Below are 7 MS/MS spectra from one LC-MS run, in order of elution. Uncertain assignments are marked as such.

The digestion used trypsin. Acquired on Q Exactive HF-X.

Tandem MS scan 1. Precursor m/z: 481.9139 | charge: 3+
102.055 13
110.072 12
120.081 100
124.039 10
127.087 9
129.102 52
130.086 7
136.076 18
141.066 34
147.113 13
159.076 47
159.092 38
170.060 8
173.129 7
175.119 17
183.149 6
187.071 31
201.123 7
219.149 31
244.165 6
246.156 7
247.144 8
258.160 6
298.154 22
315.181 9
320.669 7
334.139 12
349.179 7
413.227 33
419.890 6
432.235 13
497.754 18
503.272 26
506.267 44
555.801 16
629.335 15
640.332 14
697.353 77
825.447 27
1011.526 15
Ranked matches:
- GEFVWKGHAWAR, 0.99
Molecular formula: C69H94N20O15; Measured neutral mass: 1442.720 Da
Peak identities: imm. E at 102.06, imm. H at 110.07, imm. F at 120.08, a(2) at 159.08, imm. W at 159.09, y(1) at 175.12, b(2) at 187.07, int. FV-CO at 219.15, y(2) at 246.16, int. FV at 247.14, int. WK at 315.18, y(5)^2 at 320.67, b(3) at 334.14, y(6)^2 at 349.18, y(7)^2 at 413.23, y(10)^3 at 419.89, y(3) at 432.24, y(4) at 503.27, y(8)^2 at 506.27, y(9)^2 at 555.80, y(10)^2 at 629.34, y(5) at 640.33, y(6) at 697.35, y(7) at 825.45, y(8) at 1011.53

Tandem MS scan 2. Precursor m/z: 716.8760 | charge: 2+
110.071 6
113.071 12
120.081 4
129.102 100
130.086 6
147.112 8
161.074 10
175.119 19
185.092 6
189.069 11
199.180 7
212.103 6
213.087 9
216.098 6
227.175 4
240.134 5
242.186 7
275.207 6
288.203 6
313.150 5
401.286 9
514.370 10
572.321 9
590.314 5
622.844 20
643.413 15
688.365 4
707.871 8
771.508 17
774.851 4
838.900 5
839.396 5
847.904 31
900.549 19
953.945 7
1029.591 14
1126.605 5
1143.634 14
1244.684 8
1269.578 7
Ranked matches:
- GMTNEEKEILIR, 0.99
Molecular formula: C60H105N17O21S; Measured neutral mass: 1431.737 Da
Peak identities: a(2) at 161.07, y(1) at 175.12, b(2) at 189.07, int. IL-CO at 199.18, int. TN at 216.10, int. IL at 227.18, y(2) at 288.20, y(3) at 401.29, y(4) at 514.37, y(9)^2 at 572.32, y(10)^2 at 622.84, y(5) at 643.41, y(11)^2 at 688.37, prec-H2O^2 at 707.87, y(6) at 771.51, y(7) at 900.55, y(8) at 1029.59, y(9)-NH3 at 1126.61, y(9) at 1143.63, y(10) at 1244.68

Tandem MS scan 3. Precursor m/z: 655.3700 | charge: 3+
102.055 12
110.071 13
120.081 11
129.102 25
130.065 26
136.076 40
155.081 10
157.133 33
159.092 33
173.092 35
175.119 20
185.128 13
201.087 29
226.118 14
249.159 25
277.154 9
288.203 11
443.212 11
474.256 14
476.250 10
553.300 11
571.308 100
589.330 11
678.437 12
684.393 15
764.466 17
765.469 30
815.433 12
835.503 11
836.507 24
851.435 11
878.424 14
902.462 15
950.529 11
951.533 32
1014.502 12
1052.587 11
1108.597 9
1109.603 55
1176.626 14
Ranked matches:
- ALPQHLKPFETLLSQNK, 0.90
Molecular formula: C90H146N24O25; Measured neutral mass: 1963.088 Da
Peak identities: imm. E at 102.06, imm. H at 110.07, imm. F at 120.08, y(1)-H2O at 129.10, a(2) at 157.13, b(2) at 185.13, y(4) at 476.25, y(5) at 589.33, y(6)-H2O at 684.39, y(10) at 1176.63
Apparently also in the isolation window: AEGTDASYILIR (2+), giving y(1) at 175.12, b(2) at 201.09, y(2) at 288.20, y(6) at 764.47, y(7) at 835.50, y(8) at 950.53, y(10) at 1108.60

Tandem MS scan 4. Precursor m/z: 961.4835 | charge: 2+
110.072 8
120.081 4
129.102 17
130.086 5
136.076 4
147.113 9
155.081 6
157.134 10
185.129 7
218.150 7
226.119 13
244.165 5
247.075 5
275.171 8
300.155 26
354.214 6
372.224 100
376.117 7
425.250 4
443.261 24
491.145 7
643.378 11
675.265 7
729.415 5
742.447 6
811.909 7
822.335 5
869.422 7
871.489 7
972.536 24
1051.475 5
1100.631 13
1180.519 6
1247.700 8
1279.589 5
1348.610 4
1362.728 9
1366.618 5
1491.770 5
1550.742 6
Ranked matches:
- ALDMEDFKTEVSIAPGAK, 0.99
Molecular formula: C84H136N20O29S; Measured neutral mass: 1920.952 Da
Peak identities: imm. F at 120.08, y(1)-H2O at 129.10, y(1)-NH3 at 130.09, y(1) at 147.11, int. PG at 155.08, a(2) at 157.13, b(2) at 185.13, y(2) at 218.15, int. APG at 226.12, int. DM at 247.08, y(3) at 275.17, b(3) at 300.16, y(4)-H2O at 354.21, y(4) at 372.22, int. DME at 376.12, y(5) at 443.26, int. DMED at 491.15, y(7) at 643.38, b(6) at 675.27, y(8) at 742.45, y(15)^2 at 811.91, b(7) at 822.34, y(16)^2 at 869.42, y(9) at 871.49, y(10) at 972.54, b(9) at 1051.48, y(11) at 1100.63, b(10) at 1180.52, y(12) at 1247.70, b(11) at 1279.59, b(12)-H2O at 1348.61, y(13) at 1362.73, b(12) at 1366.62, y(14) at 1491.77, b(14) at 1550.74

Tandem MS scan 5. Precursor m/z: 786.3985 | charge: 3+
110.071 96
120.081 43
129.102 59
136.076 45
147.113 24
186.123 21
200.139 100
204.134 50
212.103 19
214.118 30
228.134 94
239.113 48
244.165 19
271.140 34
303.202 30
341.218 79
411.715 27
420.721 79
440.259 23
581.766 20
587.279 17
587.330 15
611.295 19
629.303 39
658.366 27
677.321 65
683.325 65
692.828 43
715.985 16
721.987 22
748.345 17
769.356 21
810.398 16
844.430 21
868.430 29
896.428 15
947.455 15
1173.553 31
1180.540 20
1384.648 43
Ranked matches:
- NILVQLYEPNPEHSGYLNEK, 0.90
Molecular formula: C106H161N27O34; Measured neutral mass: 2356.174 Da
Peak identities: imm. H at 110.07, y(1)-H2O at 129.10, imm. Y at 136.08, y(1) at 147.11, a(2) at 200.14, int. PN at 212.10, b(2) at 228.13, b(3) at 341.22, y(10)^2 at 587.28, y(12)^2 at 692.83, y(13)-H2O^2 at 748.35, y(7) at 810.40, y(8) at 947.46, y(10) at 1173.55, y(12) at 1384.65

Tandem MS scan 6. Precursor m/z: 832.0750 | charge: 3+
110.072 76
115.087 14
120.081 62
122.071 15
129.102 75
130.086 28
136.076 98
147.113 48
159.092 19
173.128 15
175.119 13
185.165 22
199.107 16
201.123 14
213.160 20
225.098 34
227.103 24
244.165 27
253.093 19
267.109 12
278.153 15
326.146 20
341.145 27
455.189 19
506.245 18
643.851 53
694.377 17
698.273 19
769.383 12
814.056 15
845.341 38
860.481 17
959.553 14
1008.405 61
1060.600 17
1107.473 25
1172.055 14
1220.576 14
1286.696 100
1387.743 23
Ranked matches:
- STHEQDFYVTPETVVRVPMMK, 0.99
Molecular formula: C110H172N28O34S2; Measured neutral mass: 2493.203 Da
Peak identities: imm. H at 110.07, imm. F at 120.08, y(1)-H2O at 129.10, y(1)-NH3 at 130.09, imm. Y at 136.08, y(1) at 147.11, int. VT-CO at 173.13, int. TP at 199.11, int. VT at 201.12, int. PE at 227.10, int. HE at 267.11, y(2) at 278.15, b(3) at 326.15, b(4) at 455.19, y(4) at 506.25, y(11)^2 at 643.85, y(12)^2 at 694.38, b(6) at 698.27, y(19)^3 at 769.38, b(7) at 845.34, y(7) at 860.48, y(8) at 959.55, b(8) at 1008.41, y(9) at 1060.60, b(9) at 1107.47, y(11) at 1286.70, y(12) at 1387.74

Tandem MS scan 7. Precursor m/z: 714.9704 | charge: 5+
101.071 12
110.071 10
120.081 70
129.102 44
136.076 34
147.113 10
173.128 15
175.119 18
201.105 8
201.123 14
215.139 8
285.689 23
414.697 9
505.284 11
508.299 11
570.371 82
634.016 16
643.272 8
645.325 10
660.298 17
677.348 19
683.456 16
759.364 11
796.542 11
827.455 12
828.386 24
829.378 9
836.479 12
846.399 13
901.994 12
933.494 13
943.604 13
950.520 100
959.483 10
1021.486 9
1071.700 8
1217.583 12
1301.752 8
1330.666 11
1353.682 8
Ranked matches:
- GVTFLLRLEGEDQFLEVAEAPEATQATFPVHR, 0.60
Measured neutral mass: 3569.816 Da
Peak identities: imm. Q at 101.07, imm. H at 110.07, imm. F at 120.08, a(2) at 129.10, y(1) at 175.12, y(4) at 508.30, y(12)^2 at 677.35, y(7) at 827.46, y(12) at 1353.68